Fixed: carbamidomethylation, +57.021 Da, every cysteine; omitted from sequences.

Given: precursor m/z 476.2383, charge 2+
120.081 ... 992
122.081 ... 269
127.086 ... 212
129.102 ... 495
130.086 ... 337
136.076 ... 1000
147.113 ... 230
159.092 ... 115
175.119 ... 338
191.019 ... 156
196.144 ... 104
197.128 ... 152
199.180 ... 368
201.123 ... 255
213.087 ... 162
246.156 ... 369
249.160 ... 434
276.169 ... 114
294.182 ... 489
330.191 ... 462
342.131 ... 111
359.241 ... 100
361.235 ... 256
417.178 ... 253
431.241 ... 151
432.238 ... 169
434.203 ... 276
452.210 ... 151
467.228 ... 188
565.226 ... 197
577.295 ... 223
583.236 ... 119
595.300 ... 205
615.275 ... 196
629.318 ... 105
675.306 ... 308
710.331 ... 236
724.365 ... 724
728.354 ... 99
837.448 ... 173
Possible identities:
#1 QLDYWAR [0.99]
Modified residues: none; Molecular formula: C44H62N12O12; Calculated monoisotopic mass: 950.4610 Da; Precursor error: +1.1 ppm; Explained intensity: 23%; Species: Mycobacterium tuberculosis; Observed mass: 950.462 Da
Fragment ions:
y1	175.119
y2	246.156
y3	432.238
y4	595.300
y5	710.331
prec-H2O++	467.228
imm. Y	136.076
imm. W	159.092

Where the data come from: Organism(s): Mycobacterium tuberculosis H37Rv. Proteolysis was carried out with trypsin. The experiment used Orbitrap Eclipse as its mass spectrometer.